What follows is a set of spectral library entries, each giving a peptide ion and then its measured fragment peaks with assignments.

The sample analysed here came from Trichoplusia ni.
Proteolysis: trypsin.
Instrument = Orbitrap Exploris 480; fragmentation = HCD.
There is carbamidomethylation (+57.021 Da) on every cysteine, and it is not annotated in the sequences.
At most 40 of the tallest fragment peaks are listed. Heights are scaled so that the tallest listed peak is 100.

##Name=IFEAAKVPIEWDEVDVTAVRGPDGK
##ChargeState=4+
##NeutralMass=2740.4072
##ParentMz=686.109
120.082/78 Imm-F
129.103/49 y1-H2O
130.066/11
159.093/31 Imm-W
183.150/19 internal-PI-CO
200.140/14 internal-AK
204.136/32 y2
211.146/11 internal-PI
233.166/100 a2
245.079/15 internal-DE
261.161/41 b2
277.120/16 internal-FE
302.116/10 internal-WD
340.190/13 internal-PIE
348.158/13 internal-FEA
370.249/11 internal-AAKV
400.223/12 y8^2+
481.281/16
499.290/23
557.801/13 y11^2+
629.343/16 y6
641.297/11 internal-PIEWD
646.359/14
671.858/12 y13^2+
728.412/11 y7
729.875/11
759.445/15 b7
770.341/10 internal-PIEWDE
799.448/23 y8
822.411/14 y15^2+
838.472/11
886.931/19 y16^2+
900.496/47 y9
911.468/12
992.001/59 y18^2+
999.563/23 y10
1042.035/16
1114.595/54 y11
1213.654/15 y12
1342.697/13 y13
P(correct): 0.99

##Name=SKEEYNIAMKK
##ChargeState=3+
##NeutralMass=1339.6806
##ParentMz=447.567
124.113/10
129.103/68 y1-H2O
130.069/7
130.087/11 y1-NH3
136.077/28 Imm-Y
147.114/14 y1
155.083/11
169.135/100
173.094/43 b3^2+
175.092/25
175.120/8
201.088/25
203.087/16
216.136/7 b2
217.084/8
217.138/61
245.079/13
245.134/12
275.210/11 y2
303.217/7
316.115/8
382.193/11
395.207/9
406.251/7 y3
414.892/9
474.225/7 b4
477.288/23 y4
491.298/11
504.228/24
513.236/14
523.303/46
524.253/8
548.753/34
614.277/11
652.345/25
751.331/10 b6
781.390/30
896.416/64
1025.466/18
1096.501/17
P(correct): 0.99

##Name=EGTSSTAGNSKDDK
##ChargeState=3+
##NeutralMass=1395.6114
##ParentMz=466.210
130.087/22 y1-NH3
143.083/37
147.114/34 y1
159.078/31 a2
161.093/55
169.062/44 b2-H2O
171.078/43
189.089/44 y3^2+
224.105/20
248.982/19
262.142/68 y2
270.111/35 b3-H2O
311.137/28
321.122/26
339.134/29
377.170/28 y3
382.952/21
417.702/27 y8^2+
468.231/33 y9^2+
592.294/25 y5
763.362/100 y7
834.402/84 y8
P(correct): 0.99

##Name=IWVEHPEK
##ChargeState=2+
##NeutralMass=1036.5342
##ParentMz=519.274
129.103/8 y1-H2O
130.066/6
130.087/5 y1-NH3
132.082/13
141.103/100
147.114/12 y1
159.093/31 Imm-W
170.061/4
187.088/16
199.109/5 internal-PE-CO
227.104/9 internal-PE
227.156/4
235.120/7 internal-HP
258.146/4 y2-H2O
258.162/10
267.110/9 internal-EH
272.177/48 a2
276.157/5 y2
295.105/4
300.173/32 b2
346.153/4
348.168/4 internal-VEH-H2O
355.201/5 y3-H2O
366.179/40 internal-VEH
373.210/75 y3
394.175/4
454.222/19 y7-NH3^2+
462.735/8 y7^2+
492.259/16 y4-H2O
510.271/26 y4
524.263/8
552.260/16 internal-WVEH
592.278/5
610.289/3
621.304/7 y5-H2O
639.314/24 y5
720.368/4 y6-H2O
738.384/97 y6
778.358/4
924.463/61 y7
P(correct): 0.99

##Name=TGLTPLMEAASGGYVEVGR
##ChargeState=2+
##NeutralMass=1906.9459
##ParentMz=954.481
159.078/13 b2
183.150/29 internal-PL-CO
211.145/32 internal-PL
215.141/10 internal-LT
227.141/6
228.172/5
232.142/10 y2
254.152/6 b3-H2O
272.162/34 b3
312.194/10 internal-LTP
331.210/20 y3
342.186/14 internal-PLM
355.200/16 b4-H2O
373.211/24 b4
443.237/8 internal-TPLM
452.252/6 b5-H2O
460.255/9 y4
471.230/15 internal-PLME
542.269/7 internal-PLMEA
559.323/9 y5
565.341/6 b6-H2O
613.305/6 internal-PLMEAA
768.388/9 y15^2+
768.887/17
779.412/10 y7
836.430/30 y8
843.433/5 b8
923.464/54 y9
923.571/5
994.501/53 y10
1065.540/58 y11
1176.573/6 y12-H2O
1194.582/55 y12
1325.623/58 y13
1438.704/10 y14
1439.711/15 y14 M+1
1518.752/5
1535.761/88 y15
1536.763/100 y15 M+1
1636.809/5 y16
P(correct): 0.99

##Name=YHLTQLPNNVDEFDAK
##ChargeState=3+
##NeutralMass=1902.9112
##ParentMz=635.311
120.082/48 Imm-F
129.103/22 y1-H2O
136.077/29 Imm-Y
195.089/26
212.104/50 internal-PN
218.151/69 y2
239.115/92
301.131/85 b2
310.153/20
319.175/31
326.148/33 internal-PNN
333.180/23 y3
414.216/45 b3
466.244/88
480.251/28 y4
497.256/22 b4-H2O
515.265/25 b4
540.209/19
581.271/54
584.740/49
609.287/33 y5
641.788/21
643.325/73 b5
668.304/93
676.294/45
707.304/26
721.300/25
721.800/79
724.320/100 y6
728.417/21 a6
756.409/93 b6
779.341/20
823.389/40 y7
883.400/22
884.400/24
937.439/28 y8
1031.410/23
1032.417/30
1051.477/23 y9
1148.528/28 y10
P(correct): 0.99